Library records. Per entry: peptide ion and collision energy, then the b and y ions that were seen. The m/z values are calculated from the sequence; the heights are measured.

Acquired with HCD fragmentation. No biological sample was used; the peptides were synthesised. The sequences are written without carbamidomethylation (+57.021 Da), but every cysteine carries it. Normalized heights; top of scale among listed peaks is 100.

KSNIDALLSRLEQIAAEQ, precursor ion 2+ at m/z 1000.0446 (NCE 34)
147.076	41	y1
216.134	11	b2
330.177	10	b3
443.261	15	b4
558.288	41	b5
629.325	16	b6
670.880	24	b12^2
721.404	8	y13^2
734.910	100	b13^2
742.409	22	b7
791.452	56	b14^2
826.970	77	b15^2
855.493	12	b8
862.489	72	b16^2
927.010	46	b17^2
1098.627	7	b10
1144.596	27	y10
1211.711	10	b11
1257.680	23	y11
1340.753	17	b12
1370.764	14	y12
1441.801	13	y13
1468.812	8	b13
1556.828	11	y14

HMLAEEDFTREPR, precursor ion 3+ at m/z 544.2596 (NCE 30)
175.119	3	y1
269.107	34	b2
272.172	51	y2
382.191	4	b3
401.214	1	y3
403.219	23	y6^2
453.228	2	b4
460.733	5	y7^2
525.254	7	y8^2
582.270	3	b5
589.775	3	y9^2
615.782	3	b10^2
625.294	21	y10^2
680.304	21	b11^2
681.836	100	y11^2
711.313	2	b6
747.356	75	y12^2
805.432	1	y6
826.340	6	b7
973.408	1	b8

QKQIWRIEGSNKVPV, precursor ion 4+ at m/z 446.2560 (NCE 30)
118.086	12	y1
215.139	100	y2
257.161	4	b2
314.207	4	y3
322.192	2	y6^2
385.219	5	b3
442.302	3	y4
498.303	2	b4
523.295	5	b13^3
541.809	3	b8^2
570.320	8	b9^2
613.836	4	b10^2
642.857	4	y11^2
670.857	10	b11^2
734.905	12	b12^2

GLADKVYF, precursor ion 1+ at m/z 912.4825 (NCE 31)
171.113	13	b2
242.150	14	b3
357.177	26	b4
485.272	19	b5
584.340	100	b6
747.404	15	b7

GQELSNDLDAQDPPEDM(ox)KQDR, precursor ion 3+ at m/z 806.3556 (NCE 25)
175.119	5	y1
186.087	50	b2
315.130	47	b3
347.171	2	y5^2
418.204	2	y3
428.214	9	b4
515.246	5	b5
517.732	4	y8^2
566.259	100	y9^2
623.772	6	y10^2
687.801	3	y11^2
693.335	6	y5
723.320	12	y12^2
744.316	5	b7
780.833	13	y13^2
837.375	12	y14^2
857.400	2	b8
894.889	12	y15^2
951.910	19	y16^2
972.427	8	b9
995.426	53	y17^2
1034.457	6	y8
1043.464	4	b10
1051.968	27	y18^2
1116.490	33	y19^2
1131.510	44	y9
1246.537	4	y10
1286.550	6	b12

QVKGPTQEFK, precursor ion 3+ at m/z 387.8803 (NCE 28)
147.113	100	y1
228.134	6	b2
294.181	71	y2
370.208	10	b7^2
423.224	25	y3
467.753	26	y8^2
508.264	17	b9^2
517.287	11	y9^2
551.282	28	y4
611.351	8	b6
652.330	39	y5
749.383	10	y6
806.404	32	y7